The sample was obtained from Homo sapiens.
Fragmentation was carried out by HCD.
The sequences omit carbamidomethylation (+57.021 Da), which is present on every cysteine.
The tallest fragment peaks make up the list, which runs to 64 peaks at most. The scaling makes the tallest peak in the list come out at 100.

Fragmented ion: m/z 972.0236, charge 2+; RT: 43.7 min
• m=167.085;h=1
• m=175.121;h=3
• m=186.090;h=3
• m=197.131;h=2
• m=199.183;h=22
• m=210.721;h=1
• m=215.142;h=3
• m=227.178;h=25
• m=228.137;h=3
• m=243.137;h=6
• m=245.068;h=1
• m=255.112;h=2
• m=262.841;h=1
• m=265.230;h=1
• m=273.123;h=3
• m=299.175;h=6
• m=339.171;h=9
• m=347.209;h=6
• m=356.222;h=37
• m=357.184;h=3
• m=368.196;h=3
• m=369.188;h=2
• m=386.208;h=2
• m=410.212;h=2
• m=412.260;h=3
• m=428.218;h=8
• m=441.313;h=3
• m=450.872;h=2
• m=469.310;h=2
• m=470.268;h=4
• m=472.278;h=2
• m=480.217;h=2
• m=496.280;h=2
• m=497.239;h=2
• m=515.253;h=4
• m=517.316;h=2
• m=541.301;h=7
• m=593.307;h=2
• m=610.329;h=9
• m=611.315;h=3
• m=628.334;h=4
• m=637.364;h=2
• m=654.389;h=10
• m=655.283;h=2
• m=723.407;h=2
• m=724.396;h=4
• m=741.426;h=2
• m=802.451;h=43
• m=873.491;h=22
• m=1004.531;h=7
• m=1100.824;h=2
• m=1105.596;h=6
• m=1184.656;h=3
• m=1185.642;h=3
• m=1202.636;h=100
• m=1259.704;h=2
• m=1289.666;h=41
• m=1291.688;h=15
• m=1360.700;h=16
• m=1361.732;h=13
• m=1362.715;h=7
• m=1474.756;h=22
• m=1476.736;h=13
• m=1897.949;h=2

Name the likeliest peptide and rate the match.
LIEINASPTMAPSTAVTAR (firm, 99%)

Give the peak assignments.
* 175.121 = y1 +R
* 347.209 = y3 +TA
* 517.316 = y5 +AV
* 802.451 = y8 +PST
* 873.491 = y9 +A
* 1004.531 = y10 +M
* 1202.636 = y12 +PT
* 1289.666 = y13 +S
* 1360.700 = y14 +A
* 1474.756 = y15 +N
* 227.178 = b2 +LI
* 356.222 = b3 +E
* 469.310 = b4 +I
* 654.389 = b6 +NA
* 741.426 = b7 +S
* 593.307 = y12-NH3^2+
* 637.364 = b6-NH3
* 723.407 = b7-H2O
* 724.396 = b7-NH3
* 199.183 = a2
* 441.313 = a4
* 186.090 = internal NA
* 215.142 = internal IE-CO
* 228.137 = internal IN
* 243.137 = internal IE
* 255.112 = internal NAS-H2O
* 273.123 = internal NAS
* 299.175 = internal INA
* 339.171 = internal EIN-H2O
* 357.184 = internal EIN
* 386.208 = internal INAS
* 428.218 = internal EINA
* 470.268 = internal IEIN

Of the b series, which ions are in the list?
b2, b3, b4, b6 and b7.

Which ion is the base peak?
m/z 1202.636: y12, the last 12 residues (PTMAPSTAVTAR), charge 1+.

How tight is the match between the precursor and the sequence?
Against the calculated m/z of 972.0170, the error is +6.8 ppm.

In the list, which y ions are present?
y1, y3, y5, y8, y9, y10, y12, y13, y14 and y15.